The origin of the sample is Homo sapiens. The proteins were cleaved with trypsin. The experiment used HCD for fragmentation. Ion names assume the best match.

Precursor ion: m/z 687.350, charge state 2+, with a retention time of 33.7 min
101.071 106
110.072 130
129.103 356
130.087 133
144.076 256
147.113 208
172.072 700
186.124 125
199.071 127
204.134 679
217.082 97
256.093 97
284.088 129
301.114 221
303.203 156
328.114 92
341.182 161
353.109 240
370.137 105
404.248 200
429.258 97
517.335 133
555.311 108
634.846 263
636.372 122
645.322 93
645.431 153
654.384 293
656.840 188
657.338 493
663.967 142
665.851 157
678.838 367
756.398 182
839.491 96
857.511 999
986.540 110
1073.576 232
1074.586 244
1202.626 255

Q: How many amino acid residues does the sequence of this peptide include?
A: Peptide length = 12 residues.

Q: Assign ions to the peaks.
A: imm(Q) (101.071) | y(1)-H2O (129.103) | y(1)-NH3 (130.087) | a(1) (144.076) | y(1) (147.113) | b(1) (172.072) | y(2)-H2O (186.124) | int ES-H2O (199.071) | y(2) (204.134) | int ES (217.082) | b(2)-NH3 (284.088) | b(2) (301.114) | y(3) (303.203) | int PDK (341.182) | b(3)-H2O (370.137) | y(4) (404.248) | y(8) 2+ (429.258) | y(5) (517.335) | int PDKLT (555.311) | y(6) (645.431) | int PDKLTV (654.384) | p-NH3 2+ (678.838) | y(8)-H2O (839.491) | y(8) (857.511) | y(10) (1073.576) | y(10) 13C (1074.586) | y(11) (1202.626)

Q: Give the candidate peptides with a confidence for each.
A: (+43.01)-QESEPDKLTVGK
How sure: 0.99
Lower-ranked matches: nothing close

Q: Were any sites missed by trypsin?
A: Missed cleavage count: 1; located after K7.

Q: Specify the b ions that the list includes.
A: b1 and b2.

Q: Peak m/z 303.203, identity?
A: Ion y(3) is the peak at m/z 303.203: the last 3 residues (VGK), charge 1+.